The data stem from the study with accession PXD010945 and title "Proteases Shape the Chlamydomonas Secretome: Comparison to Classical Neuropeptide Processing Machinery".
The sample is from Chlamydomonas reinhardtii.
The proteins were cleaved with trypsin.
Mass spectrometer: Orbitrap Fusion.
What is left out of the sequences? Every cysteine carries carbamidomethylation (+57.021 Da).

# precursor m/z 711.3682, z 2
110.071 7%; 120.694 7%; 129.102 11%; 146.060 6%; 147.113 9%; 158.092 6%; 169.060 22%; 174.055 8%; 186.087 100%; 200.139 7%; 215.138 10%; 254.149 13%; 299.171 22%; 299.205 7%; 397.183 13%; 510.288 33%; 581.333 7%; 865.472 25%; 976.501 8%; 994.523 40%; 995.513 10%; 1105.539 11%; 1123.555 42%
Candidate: ANIEEGNLASYIK
Confidence: firm
Could also be: nothing close
Modifications: none | Precursor mass error: +1.4 ppm | Share of listed intensity explained: 79% | Species: Chlamydomonas reinhardtii | Neutral mass: 1420.722 Da
Assignments:
110.071 7% unassigned; 120.694 7% unassigned; 129.102 11% y1-H2O+; 146.060 6% unassigned; 147.113 9% y1+; 158.092 6% a2+; 169.060 22% b2-NH3+; 174.055 8% unassigned; 186.087 100% b2+; 200.139 7% unassigned; 215.138 10% unassigned; 254.149 13% unassigned; 299.171 22% b3+; 299.205 7% unassigned; 397.183 13% unassigned; 510.288 33% y4+; 581.333 7% y5+; 865.472 25% y8+; 976.501 8% y9-H2O+; 994.523 40% y9+; 995.513 10% unassigned; 1105.539 11% y10-H2O+; 1123.555 42% y10+